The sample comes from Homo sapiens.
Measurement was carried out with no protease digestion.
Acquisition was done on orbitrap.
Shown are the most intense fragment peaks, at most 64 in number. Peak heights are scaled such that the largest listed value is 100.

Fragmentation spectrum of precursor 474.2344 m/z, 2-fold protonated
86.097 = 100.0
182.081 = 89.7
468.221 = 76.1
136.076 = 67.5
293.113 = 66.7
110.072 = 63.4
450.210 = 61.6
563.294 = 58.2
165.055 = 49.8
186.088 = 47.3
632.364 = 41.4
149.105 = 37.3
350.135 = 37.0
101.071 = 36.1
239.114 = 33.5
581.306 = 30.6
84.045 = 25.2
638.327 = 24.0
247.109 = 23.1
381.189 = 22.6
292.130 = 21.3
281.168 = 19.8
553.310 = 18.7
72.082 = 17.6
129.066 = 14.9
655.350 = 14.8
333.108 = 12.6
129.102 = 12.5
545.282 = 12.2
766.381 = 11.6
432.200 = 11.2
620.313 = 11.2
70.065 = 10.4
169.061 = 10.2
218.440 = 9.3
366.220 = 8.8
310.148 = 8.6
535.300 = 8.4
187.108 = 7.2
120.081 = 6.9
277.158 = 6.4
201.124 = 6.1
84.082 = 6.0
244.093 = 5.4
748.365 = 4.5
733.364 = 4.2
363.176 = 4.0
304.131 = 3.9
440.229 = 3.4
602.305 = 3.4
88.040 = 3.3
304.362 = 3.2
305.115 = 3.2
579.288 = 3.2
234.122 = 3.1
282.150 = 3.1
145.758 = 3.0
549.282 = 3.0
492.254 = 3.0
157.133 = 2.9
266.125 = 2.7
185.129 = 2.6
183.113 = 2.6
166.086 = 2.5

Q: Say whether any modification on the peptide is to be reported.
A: No, none to report.

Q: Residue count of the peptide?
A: 9 residues long.

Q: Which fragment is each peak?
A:
m/z 182.081: y1 +Y
m/z 239.114: b2 +HT
m/z 310.148: b3 +A
m/z 381.189: b4 +A
m/z 468.221: b5 +S
m/z 581.306: b6 +I
m/z 638.327: b7 +G
m/z 766.381: b8 +Q
m/z 292.130: y2-H2O
m/z 293.113: y2-NH3
m/z 350.135: y3-NH3
m/z 363.176: b4-H2O
m/z 450.210: b5-H2O
m/z 563.294: b6-H2O
m/z 282.150: b6-H2O++
m/z 620.313: b7-H2O
m/z 440.229: a5
m/z 553.310: a6
m/z 183.113: internal-SI-H2O
m/z 186.088: internal-GQ
m/z 201.124: internal-SI
m/z 84.045: imm(Q-NH3)
m/z 86.097: imm(L/I)
m/z 101.071: imm(Q)
m/z 110.072: imm(H)
m/z 136.076: imm(Y)

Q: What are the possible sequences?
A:
1. HTAASIGQY (prob. 99%)